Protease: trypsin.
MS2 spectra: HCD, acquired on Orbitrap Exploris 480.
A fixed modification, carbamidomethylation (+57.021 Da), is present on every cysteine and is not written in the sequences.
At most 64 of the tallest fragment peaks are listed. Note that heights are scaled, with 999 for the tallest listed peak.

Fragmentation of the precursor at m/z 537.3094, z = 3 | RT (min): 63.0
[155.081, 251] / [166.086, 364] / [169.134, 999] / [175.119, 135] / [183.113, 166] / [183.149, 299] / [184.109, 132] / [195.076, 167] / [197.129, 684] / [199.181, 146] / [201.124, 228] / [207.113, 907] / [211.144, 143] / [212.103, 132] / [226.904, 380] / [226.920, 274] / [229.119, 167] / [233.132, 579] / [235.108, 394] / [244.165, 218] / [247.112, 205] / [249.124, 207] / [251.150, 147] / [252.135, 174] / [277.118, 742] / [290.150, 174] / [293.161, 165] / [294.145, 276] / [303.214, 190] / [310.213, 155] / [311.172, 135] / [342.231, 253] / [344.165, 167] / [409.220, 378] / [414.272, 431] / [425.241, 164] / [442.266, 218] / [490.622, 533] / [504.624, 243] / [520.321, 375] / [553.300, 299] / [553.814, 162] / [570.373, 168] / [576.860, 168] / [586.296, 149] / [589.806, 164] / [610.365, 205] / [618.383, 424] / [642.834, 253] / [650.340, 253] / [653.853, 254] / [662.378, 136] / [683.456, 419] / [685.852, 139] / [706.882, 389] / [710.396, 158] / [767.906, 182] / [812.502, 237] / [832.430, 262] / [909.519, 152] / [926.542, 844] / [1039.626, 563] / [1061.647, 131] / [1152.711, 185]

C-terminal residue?
Lysine, K.

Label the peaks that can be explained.
414.27 is y4; 570.37 is y5 +R; 683.46 is y6 +L; 342.23 is y6^2+; 812.50 is y7 +E; 926.54 is y8 +N; 1039.63 is y9 +L; 520.32 is y9^2+; 1152.71 is y10 +I; 576.86 is y10^2+; 212.10 is b2 +NP; 311.17 is b3 +V; 909.52 is y8-17; 195.08 is b2-17; 293.16 is b3-18; 294.15 is b3-17; 184.11 is a2; 344.17 is internal PVM[Oxidation]

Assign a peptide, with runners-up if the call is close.
NPVM[Oxidation]ILNELRPGLK
Probability: 99%

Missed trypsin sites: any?
No, none.

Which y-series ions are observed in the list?
y4, y5, y6, y7, y8, y9 and y10.

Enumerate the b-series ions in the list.
b2 and b3.